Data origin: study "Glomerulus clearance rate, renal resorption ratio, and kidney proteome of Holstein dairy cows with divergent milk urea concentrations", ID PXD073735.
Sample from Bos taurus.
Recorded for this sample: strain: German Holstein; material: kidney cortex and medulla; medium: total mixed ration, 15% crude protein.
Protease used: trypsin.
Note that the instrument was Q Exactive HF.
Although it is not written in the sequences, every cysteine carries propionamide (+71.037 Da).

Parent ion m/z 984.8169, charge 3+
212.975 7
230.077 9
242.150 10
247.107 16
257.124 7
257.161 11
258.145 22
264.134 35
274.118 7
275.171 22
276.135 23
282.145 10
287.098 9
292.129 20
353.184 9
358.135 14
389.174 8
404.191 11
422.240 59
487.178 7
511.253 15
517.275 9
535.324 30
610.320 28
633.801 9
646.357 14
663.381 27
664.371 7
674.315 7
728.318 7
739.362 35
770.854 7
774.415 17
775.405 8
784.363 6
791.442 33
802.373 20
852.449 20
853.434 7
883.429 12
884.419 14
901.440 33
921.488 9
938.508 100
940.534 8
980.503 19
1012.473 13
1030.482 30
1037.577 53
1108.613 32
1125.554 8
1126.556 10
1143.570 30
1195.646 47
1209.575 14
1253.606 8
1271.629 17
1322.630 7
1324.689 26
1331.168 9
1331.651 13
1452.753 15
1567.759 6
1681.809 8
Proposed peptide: QYPPSTQVELQNDGAESAVFQQLFQK (confident)
Modified residues: none; Precursor error: -0.4 ppm; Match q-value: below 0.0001; From protein: Villin-1 (VIL1, Q3SZP7); Residues: 323-348; Order taken from the database: Q1-Y2, P3-T6, G14-A15, Q25-K26
Annotated peaks: ND internal 230.077; LQ internal 242.150; QQ internal 257.124; y(2)-H2O 257.161; y(2)-NH3 258.145; a(2) 264.134; b(2)-H2O 274.118; y(2) 275.171; FQ internal 276.135; PPS internal 282.145; NDG internal 287.098; b(2) 292.129; QND internal 358.135; FQQ internal 404.191; y(3) 422.240; PPSTQ internal 511.253; FQQL internal 517.275; y(4) 535.324; PPSTQV internal 610.320; y(5)-NH3 646.357; y(5) 663.381; b(6) 674.315; y(6)-NH3 774.415; b(7)-H2O 784.363; y(6) 791.442; b(7) 802.373; b(8)-H2O 883.429; b(8)-NH3 884.419; b(8) 901.440; y(7)-NH3 921.488; y(7) 938.508; b(9)-H2O 1012.473; b(9) 1030.482; y(8) 1037.577; y(9) 1108.613; b(10)-H2O 1125.554; b(10)-H2O M+1 1126.556; b(10) 1143.570; y(10) 1195.646; b(11)-H2O 1253.606; b(11) 1271.629; y(11) 1324.689; y(24)^2 1331.168; y(13) 1452.753; y(14) 1567.759; y(15) 1681.809